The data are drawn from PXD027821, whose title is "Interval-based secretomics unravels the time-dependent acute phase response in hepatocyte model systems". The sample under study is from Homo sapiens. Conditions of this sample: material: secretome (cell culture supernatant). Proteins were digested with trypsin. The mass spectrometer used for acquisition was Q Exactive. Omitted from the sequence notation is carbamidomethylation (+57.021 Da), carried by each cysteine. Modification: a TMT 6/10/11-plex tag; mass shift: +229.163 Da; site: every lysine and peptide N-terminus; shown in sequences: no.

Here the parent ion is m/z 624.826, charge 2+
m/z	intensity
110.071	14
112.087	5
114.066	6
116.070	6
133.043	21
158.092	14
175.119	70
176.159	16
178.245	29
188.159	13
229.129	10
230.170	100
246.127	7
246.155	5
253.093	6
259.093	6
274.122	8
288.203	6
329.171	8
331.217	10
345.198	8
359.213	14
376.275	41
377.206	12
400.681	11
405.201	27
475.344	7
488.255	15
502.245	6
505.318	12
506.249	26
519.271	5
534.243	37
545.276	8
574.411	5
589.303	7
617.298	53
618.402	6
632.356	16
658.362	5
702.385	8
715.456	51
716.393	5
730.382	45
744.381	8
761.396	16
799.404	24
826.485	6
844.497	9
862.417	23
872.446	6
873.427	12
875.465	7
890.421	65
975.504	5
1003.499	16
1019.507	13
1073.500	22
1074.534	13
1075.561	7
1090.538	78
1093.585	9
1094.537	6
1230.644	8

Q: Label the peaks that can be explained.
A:
175.12 y1
246.16 y2
519.27 y4
632.36 y5
761.40 y6
359.21 b1
488.26 b2
617.30 b3
730.38 b4
1003.50 b6
1074.53 b7
158.09 y1-NH3
229.13 y2-NH3
502.25 y4-NH3
331.22 a1
589.30 a3
702.39 a4
975.50 a6
112.09 imm(R-NH3)
133.04 imm(C(cam))
230.17 tag ion

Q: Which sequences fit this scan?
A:
- Q(+0.98)EELCLAR, firm

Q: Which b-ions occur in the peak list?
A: b1, b2, b3, b4, b6 and b7.

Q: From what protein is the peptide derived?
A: Retinol-binding protein 4 (RBP4, P02753), residues 174 to 181.

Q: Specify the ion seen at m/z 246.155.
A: It is y2 at m/z 246.155: the last 2 residues (AR), charge 1+.